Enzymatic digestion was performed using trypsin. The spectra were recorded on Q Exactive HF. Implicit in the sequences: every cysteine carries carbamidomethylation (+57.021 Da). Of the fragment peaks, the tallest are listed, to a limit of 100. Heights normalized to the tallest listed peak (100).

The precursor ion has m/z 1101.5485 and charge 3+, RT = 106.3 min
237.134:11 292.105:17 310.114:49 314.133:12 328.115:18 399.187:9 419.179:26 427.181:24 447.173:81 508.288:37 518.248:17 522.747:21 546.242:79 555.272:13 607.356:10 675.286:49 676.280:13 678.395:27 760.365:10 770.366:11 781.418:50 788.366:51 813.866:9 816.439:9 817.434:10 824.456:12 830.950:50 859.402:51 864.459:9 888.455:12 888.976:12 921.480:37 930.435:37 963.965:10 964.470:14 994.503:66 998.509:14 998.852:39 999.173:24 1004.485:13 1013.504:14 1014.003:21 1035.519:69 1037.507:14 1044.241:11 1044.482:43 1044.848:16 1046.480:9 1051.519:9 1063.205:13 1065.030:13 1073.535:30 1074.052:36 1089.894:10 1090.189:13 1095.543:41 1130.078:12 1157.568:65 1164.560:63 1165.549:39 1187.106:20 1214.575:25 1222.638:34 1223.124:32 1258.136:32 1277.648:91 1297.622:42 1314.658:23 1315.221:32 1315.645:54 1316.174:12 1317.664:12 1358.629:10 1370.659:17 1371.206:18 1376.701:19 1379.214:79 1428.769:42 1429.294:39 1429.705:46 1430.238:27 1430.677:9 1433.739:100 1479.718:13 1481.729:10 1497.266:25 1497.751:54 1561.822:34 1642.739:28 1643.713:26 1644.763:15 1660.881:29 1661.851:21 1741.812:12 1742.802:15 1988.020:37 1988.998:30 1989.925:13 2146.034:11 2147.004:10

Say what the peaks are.
- 1433.739: y14
- 1277.648: y12
- 447.173: b4
- 546.242: b5
- 1379.214: y27^2+
- 1035.519: y10
- 994.503: y19^2+
- 1157.568: b11
- 1164.560: y11
- 1315.645: b13
- 859.402: b8
- 788.366: b7
- 781.418: y15^2+
- 830.950: y16^2+
- 310.114: b3
- 675.286: b6
- 1044.482: b10
- 1297.622: b13-H2O
- 1095.543: prec-H2O^3+
- 998.852: y29^3+ M+1
- 508.288: y4
- 930.435: b9
- 1988.020: y19
- 921.480: y9
- 1222.638: y24^2+
- 1561.822: y15
- 1258.136: y25^2+
- 1073.535: y21^2+
- 1660.881: y16
- 1642.739: b16
- 678.395: y6
- 419.179: a4
- 1214.575: b12
- 1497.266: y29^2+
- 427.181: internal PDDV
- 1014.003: b20^2+ M+1
- 522.747: b10^2+
- 1187.106: y23^2+
- 1376.701: y13
- 328.115: internal PDD
- 292.105: b3-H2O
- 518.248: a5
- 1742.802: b17 M+1
- 1013.504: b20^2+
- 964.470: b19^2+ M+1
- 998.509: y29^3+
- 1063.205: y31^3+
- 1065.030: y21-NH3^2+
- 1004.485: b20-H2O^2+
- 555.272: internal PDDVK
- 1130.078: y22^2+
- 1741.812: b17
- 314.133: internal TPD
- 888.455: y17^2+
- 770.366: b7-H2O
- 237.134: internal HV
- 963.965: b19^2+
- 607.356: y5
- 864.459: y8

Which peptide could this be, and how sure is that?
DGHHVELAANIGTPDDVKGVLENGGEAVGLYR - 0.99